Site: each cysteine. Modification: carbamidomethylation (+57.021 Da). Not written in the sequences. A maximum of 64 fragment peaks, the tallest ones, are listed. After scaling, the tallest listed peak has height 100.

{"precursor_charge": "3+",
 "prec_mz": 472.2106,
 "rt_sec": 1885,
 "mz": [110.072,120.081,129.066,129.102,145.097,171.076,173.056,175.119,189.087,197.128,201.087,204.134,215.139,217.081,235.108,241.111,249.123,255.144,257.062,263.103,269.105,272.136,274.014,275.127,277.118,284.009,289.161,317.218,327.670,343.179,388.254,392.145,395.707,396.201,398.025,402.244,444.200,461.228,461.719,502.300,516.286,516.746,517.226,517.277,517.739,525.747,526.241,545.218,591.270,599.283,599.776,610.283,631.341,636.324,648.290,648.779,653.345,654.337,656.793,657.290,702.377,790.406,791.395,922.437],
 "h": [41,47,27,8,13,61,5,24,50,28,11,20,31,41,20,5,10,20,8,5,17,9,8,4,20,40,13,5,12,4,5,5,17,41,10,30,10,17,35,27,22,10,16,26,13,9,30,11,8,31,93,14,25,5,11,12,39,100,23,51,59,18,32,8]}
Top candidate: TDFEMHHN(deam)INR (confident)
Elemental formula: C59H87N19O20S
Calculated mass: 1413.6095 Da
Precursor mass error: +0.3 ppm
Share of listed intensity explained: 56%
Cleavages seen: 10 of 10
Protein match: Dedicator of cytokinesis protein 10 (DOCK10, Q96BY6)
Position in protein: 1966-1976
Species: Homo sapiens
Explained peaks: 175.12 -> y1; 289.16 -> y2; 402.24 -> y3; 517.28 -> y4; 654.34 -> y5; 327.67 -> y5(2+); 791.40 -> y6; 396.20 -> y6(2+); 922.44 -> y7; 461.72 -> y7(2+); 526.24 -> y8(2+); 599.78 -> y9(2+); 657.29 -> y10(2+); 217.08 -> b2; 272.14 -> y2-NH3; 517.23 -> y8-H2O(2+); 591.27 -> y9-NH3(2+); 648.29 -> y10-H2O(2+); 648.78 -> y10-NH3(2+); 189.09 -> a2; 235.11 -> internal DF-CO; 241.11 -> internal MH-CO; 249.12 -> internal FE-CO; 263.10 -> internal DF; 269.11 -> internal MH; 275.13 -> internal HH; 277.12 -> internal FE; 392.15 -> internal DFE; 545.22 -> internal FEMH; 110.07 -> imm(H); 120.08 -> imm(F)

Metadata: Organism: Homo sapiens. Protease for the digest: trypsin. Peptide fragmentation: HCD.